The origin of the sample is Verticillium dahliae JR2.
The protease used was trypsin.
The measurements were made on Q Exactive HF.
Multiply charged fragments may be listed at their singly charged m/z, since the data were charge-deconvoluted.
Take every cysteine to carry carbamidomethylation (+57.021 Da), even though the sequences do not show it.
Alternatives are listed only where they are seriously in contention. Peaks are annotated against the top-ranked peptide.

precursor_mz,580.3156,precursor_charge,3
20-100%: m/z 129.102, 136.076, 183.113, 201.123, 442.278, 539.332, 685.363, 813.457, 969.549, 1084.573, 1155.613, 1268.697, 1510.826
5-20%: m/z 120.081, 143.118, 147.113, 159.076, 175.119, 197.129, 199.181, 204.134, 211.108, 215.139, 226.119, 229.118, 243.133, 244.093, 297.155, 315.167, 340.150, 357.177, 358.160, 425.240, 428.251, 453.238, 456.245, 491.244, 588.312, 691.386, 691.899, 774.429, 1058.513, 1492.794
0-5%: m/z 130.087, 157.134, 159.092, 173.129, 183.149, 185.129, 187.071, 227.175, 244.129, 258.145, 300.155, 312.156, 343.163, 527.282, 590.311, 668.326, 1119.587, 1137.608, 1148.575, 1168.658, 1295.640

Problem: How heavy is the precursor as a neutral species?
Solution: Using (m/z − 1.00728) × 3, the mass is 1737.925 Da.

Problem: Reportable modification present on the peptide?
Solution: None to report.

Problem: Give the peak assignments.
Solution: 175.119 [y1 +R], 588.312 [y5], 685.363 [y6 +P], 813.457 [y7 +K], 969.549 [y9 +GV], 1084.573 [y10 +D], 1155.613 [y11 +A], 1268.697 [y12 +L], 1510.826 [y14 +EI], 229.118 [b2 +EV], 358.160 [b3 +E], 1137.608 [y11-H2O], 211.108 [b2-H2O], 340.150 [b3-H2O], 453.238 [b4-H2O], 201.123 [a2], 157.134 [int. LA-CO], 159.076 [int. AD-CO], 185.129 [int. LA], 187.071 [int. AD], 199.181 [int. IL-CO], 215.139 [int. EI-CO], 227.175 [int. IL], 243.133 [int. EI], 244.093 [int. EN], 300.155 [int. LAD], 343.163 [int. ADGV], 357.177 [int. ENI]

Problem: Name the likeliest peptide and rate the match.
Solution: EVEILADGVKPGENIR
Probability correct: 99%

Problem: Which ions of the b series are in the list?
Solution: b2 and b3.